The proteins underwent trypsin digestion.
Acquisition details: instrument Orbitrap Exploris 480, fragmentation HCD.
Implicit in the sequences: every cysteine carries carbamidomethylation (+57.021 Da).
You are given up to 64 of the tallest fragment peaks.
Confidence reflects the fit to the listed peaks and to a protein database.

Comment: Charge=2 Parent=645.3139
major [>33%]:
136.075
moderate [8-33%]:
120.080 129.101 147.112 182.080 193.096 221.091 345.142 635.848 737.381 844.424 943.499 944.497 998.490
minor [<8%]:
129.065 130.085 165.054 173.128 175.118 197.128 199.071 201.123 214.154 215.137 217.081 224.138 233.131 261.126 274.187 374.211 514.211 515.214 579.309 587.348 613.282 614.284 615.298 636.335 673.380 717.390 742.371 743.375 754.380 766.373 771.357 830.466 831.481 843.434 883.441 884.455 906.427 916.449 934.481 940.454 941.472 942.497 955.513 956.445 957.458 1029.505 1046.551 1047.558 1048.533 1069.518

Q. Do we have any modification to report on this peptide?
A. Yes, oxidation on M11.

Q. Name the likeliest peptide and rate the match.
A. GYAGGFGTTLM(+15.99)AK - 0.98

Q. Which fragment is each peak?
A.
147.112	y1 +K
579.309	y5
737.381	y7 +GT
884.455	y8 +F
941.472	y9 +G
998.490	y10 +G
1069.518	y11 +A
221.091	b2 +GY
129.101	y1-H2O
130.085	y1-NH3
201.123	y2-NH3
673.380	y7-CH4SO
193.096	a2
129.065	int. AG
197.128	int. TL-H2O
215.137	int. TL
233.131	int. LM(+15.99)-CO
261.126	int. LM(+15.99)
120.080	F immonium
136.075	Y immonium